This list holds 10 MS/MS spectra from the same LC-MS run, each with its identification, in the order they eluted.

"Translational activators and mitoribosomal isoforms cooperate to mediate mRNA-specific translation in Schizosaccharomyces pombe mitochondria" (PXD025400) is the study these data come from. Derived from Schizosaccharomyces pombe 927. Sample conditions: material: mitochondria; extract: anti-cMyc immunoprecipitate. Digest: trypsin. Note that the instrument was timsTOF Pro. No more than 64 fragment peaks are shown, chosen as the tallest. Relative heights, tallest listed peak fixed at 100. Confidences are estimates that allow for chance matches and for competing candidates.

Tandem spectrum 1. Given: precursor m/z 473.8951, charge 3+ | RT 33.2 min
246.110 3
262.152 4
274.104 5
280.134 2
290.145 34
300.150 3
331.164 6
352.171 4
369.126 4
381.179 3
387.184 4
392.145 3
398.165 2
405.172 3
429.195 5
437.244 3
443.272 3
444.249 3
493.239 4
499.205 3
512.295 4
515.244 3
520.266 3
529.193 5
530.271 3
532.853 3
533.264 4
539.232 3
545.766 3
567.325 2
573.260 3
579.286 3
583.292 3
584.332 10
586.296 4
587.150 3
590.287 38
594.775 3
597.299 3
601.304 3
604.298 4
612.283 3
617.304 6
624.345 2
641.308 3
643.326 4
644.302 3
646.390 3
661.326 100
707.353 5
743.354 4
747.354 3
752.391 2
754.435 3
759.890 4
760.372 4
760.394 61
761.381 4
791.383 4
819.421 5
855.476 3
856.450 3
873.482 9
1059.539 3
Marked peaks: 290.15 y2 +DR | 405.17 y3 +D | 533.26 y4 +K | 590.29 y5 +G | 661.33 y6 +A | 331.16 y6^2 | 760.39 y7 +V | 873.48 y8 +L | 437.24 y8^2 | 1059.54 y10 +GE | 530.27 y10^2 | 617.30 y12^2 +SS | 274.10 b3 +DAS | 573.26 y5-NH3 | 644.30 y6-NH3 | 743.35 y7-NH3 | 855.48 y8-H2O | 856.45 y8-NH3 | 529.19 b6-H2O | 246.11 a3 | 387.18 int(SGEL)
Matches: {"DASSGELVAGKDDR": "very strong, 99%"}
Modified residues: none | Molecular formula: C56H94N18O25 | Precursor neutral mass: 1418.663 Da

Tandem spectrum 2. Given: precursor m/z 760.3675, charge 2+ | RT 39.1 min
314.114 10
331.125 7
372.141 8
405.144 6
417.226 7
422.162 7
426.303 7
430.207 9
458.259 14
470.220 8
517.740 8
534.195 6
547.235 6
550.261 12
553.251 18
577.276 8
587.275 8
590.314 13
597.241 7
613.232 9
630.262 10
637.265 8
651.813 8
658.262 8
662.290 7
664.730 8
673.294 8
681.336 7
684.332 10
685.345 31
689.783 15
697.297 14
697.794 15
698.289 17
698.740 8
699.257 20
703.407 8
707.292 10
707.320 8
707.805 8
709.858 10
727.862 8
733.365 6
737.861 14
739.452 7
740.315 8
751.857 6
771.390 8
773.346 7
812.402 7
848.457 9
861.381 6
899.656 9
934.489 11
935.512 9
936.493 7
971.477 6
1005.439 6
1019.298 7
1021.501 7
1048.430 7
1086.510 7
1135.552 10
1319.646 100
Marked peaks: 590.31 y5 | 703.41 y6 +I | 934.49 y9 +SGS | 1021.50 y10 +S | 1135.55 y11 +N | 1319.65 y13 +PS | 458.26 y4-H2O | 651.81 y13-NH3^2 | 751.86 precursor-NH3^2 | 331.13 int(NSE)
Matches: {"EAPSNSSGSINSEIK": "strong, 90%"}
Modified residues: none | Molecular formula: C61H102N18O27 | Precursor neutral mass: 1518.720 Da

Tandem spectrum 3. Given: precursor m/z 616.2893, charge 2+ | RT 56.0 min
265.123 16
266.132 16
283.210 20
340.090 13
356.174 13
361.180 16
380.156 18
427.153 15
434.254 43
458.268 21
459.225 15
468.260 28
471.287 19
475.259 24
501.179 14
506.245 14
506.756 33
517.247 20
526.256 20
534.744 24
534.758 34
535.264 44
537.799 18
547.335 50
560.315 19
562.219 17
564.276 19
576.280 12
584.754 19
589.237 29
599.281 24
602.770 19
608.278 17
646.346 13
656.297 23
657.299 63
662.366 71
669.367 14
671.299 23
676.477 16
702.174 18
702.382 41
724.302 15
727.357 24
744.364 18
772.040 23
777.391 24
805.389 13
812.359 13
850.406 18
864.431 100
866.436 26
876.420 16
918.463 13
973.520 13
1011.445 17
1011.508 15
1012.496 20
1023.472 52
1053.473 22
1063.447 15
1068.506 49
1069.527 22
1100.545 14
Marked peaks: 434.25 y3 +MKR | 547.34 y4 +I | 662.37 y5 +D | 777.39 y6 +D | 864.43 y7 +S | 1011.51 y8 +F | 506.25 y8^2 | 1068.51 y9 +G | 534.76 y9^2 | 526.26 y9-NH3^2 | 535.26 y9^2+i
Matches: {"YGFSDDIMKR": "very strong, 99%"}
Modified residues: none | Molecular formula: C54H82N14O17S | Precursor neutral mass: 1230.564 Da

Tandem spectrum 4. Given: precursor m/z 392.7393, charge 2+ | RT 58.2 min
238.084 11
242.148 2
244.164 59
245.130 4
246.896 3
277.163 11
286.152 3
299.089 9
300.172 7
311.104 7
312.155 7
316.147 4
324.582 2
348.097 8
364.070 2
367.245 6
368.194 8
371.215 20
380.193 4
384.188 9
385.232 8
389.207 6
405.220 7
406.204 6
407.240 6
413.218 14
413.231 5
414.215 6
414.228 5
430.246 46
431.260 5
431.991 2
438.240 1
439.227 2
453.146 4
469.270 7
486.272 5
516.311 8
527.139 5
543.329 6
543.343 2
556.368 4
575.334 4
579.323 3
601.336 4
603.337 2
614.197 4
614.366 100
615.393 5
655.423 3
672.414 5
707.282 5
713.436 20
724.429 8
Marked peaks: 244.16 y2 +PK | 430.25 y3 +W | 543.33 y4 +L | 614.37 y5 +A | 713.44 y6 +V | 242.15 b3 +AVA | 413.22 y3-NH3 | 300.17 int(LW)
Matches: {"AVALWPK": "very strong, 99%"}
Modified residues: none | Molecular formula: C39H61N9O8 | Precursor neutral mass: 783.464 Da

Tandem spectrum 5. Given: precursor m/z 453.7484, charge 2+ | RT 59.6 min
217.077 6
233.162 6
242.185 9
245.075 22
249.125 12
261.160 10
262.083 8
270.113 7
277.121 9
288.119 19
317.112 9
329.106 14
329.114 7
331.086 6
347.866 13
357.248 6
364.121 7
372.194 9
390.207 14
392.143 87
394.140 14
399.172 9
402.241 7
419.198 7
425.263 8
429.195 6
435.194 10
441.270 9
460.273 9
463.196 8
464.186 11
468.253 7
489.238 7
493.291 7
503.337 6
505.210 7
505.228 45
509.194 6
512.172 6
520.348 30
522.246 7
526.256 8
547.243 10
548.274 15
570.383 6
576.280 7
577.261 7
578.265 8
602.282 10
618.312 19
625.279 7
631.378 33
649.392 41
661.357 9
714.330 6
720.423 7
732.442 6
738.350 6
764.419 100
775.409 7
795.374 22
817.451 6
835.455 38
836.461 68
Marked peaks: 520.35 y4 | 649.39 y5 +E | 764.42 y6 +D | 835.46 y7 +A | 242.19 y2-H2O | 631.38 y5-H2O | 817.45 y7-H2O | 392.14 int(DEF) | 505.23 int(DEFL)
Matches: {"AADEFLLK": "very strong, 99%"}
Modified residues: none | Molecular formula: C42H67N9O13 | Precursor neutral mass: 905.482 Da

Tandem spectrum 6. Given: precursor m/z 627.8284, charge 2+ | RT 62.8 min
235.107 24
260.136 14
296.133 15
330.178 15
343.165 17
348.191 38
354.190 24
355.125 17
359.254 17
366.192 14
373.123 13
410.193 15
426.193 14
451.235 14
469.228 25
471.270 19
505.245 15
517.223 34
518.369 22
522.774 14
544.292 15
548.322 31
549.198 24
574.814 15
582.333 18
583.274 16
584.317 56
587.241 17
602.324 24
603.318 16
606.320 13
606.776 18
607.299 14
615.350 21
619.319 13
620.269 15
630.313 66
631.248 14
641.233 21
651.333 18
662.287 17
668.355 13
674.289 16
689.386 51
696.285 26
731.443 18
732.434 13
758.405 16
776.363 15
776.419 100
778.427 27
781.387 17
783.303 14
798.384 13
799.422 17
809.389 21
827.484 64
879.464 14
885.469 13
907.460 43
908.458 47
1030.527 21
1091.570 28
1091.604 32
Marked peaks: 689.39 y7 | 776.42 y8 +S | 907.46 y9 +M | 1091.57 y11 +AL | 235.11 b2 +YA | 348.19 b3 +L | 758.41 y8-H2O | 330.18 b3-H2O | 619.32 precursor-NH3^2 | 908.46 y9+i
Matches: {"YALMSGDTGVIK": "strong, 90%"}
Modified residues: none | Molecular formula: C55H91N13O18S | Precursor neutral mass: 1253.642 Da

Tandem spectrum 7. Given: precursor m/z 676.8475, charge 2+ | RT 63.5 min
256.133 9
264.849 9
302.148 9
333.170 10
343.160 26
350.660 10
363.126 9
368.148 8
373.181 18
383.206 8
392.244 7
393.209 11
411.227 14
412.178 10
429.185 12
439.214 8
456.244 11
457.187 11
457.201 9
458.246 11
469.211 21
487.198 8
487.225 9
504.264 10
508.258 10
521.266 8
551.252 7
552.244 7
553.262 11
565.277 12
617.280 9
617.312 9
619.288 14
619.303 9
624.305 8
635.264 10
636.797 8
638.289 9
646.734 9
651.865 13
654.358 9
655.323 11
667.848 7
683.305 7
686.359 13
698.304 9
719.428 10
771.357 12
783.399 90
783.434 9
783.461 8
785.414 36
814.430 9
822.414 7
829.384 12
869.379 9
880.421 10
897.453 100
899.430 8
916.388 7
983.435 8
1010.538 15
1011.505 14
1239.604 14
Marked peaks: 411.23 y3 +YTK | 686.36 y6 +AGF | 783.40 y7 +P | 897.45 y8 +N | 1010.54 y9 +I | 1239.60 y11 +ND | 343.16 b3 +IND | 456.24 b4 +I | 393.21 y3-H2O | 383.21 y7-H2O^2 | 880.42 y8-NH3 | 439.21 b4-NH3 | 553.26 b5-NH3 | 667.85 precursor-H2O^2 | 469.21 int(GFYT)
Matches: {"INDINPAGFYTK": "very strong, 99%"}
Modified residues: none | Molecular formula: C62H93N15O19 | Precursor neutral mass: 1351.680 Da

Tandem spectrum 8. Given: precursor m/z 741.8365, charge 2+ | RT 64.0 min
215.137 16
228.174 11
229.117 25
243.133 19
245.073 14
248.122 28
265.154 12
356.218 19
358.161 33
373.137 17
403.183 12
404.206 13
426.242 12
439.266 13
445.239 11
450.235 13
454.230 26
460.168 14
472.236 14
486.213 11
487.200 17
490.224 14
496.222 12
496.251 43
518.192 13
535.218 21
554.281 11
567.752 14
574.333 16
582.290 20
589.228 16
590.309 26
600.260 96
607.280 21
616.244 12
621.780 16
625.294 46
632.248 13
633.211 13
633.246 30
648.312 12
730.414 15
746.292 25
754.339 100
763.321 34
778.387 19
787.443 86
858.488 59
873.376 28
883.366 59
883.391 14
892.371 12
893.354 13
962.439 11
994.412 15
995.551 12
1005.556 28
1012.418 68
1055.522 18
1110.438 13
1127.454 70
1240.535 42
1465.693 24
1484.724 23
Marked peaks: 496.25 y4 | 625.29 y5 +E | 754.34 y6 +E | 1012.42 y8 +EE | 1127.45 y9 +D | 1240.54 y10 +L | 243.13 b2 +EL | 356.22 b3 +L | 607.28 y5-H2O | 994.41 y8-H2O | 215.14 a2 | 358.16 int(LDE) | 487.20 int(LDEE)
Matches: {"ELLDEEEESFSR": "very strong, 99%"}
Modified residues: none | Molecular formula: C62H95N15O27 | Precursor neutral mass: 1481.658 Da

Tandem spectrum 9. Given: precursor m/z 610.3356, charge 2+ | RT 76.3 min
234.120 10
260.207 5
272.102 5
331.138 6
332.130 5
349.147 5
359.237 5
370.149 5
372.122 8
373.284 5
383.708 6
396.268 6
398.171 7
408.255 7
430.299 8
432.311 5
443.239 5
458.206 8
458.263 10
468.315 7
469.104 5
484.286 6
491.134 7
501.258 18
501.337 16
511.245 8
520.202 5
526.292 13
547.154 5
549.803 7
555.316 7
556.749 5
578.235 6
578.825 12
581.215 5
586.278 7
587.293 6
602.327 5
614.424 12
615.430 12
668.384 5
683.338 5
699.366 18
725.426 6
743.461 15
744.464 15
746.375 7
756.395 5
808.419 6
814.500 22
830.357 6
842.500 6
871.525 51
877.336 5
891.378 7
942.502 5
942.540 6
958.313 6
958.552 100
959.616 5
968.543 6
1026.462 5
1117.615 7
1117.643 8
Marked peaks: 373.28 y3 +LIK | 430.30 y4 +G | 501.34 y5 +A | 614.42 y6 +I | 743.46 y7 +E | 814.50 y8 +A | 871.53 y9 +G | 958.55 y10 +S | 349.15 b3 +NFS | 331.14 b3-H2O | 332.13 b3-NH3 | 830.36 b9-NH3 | 234.12 a2
Matches: {"NFSGAEIAGLIK": "very strong, 99%"}
Modified residues: none | Molecular formula: C55H90N14O17 | Precursor neutral mass: 1218.657 Da

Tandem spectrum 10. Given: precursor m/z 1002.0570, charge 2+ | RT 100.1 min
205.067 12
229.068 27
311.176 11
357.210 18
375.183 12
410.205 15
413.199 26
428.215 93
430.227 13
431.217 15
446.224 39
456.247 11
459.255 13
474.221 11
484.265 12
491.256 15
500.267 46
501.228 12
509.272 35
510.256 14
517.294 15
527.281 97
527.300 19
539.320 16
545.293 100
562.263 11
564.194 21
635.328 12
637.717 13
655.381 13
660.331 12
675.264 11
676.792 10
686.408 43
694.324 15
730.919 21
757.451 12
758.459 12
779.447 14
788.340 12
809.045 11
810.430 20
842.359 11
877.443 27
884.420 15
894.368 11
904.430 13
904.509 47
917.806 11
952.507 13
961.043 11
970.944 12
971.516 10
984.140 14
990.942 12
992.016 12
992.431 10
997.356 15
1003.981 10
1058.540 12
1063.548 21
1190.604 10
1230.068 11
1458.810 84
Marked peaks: 686.41 y6 | 757.45 y7 +A | 904.51 y8 +F | 1458.81 y14 | 779.45 y15^2 +V | 952.51 y19^2 | 446.22 b5 | 545.29 b6 +V | 428.22 b5-H2O | 527.28 b6-H2O | 810.43 b9-H2O | 517.29 a6
Matches: {"VASSTVPSVASIFAPESLLK": "strong, 90%"}
Modified residues: none | Molecular formula: C91H151N21O29 | Precursor neutral mass: 2002.099 Da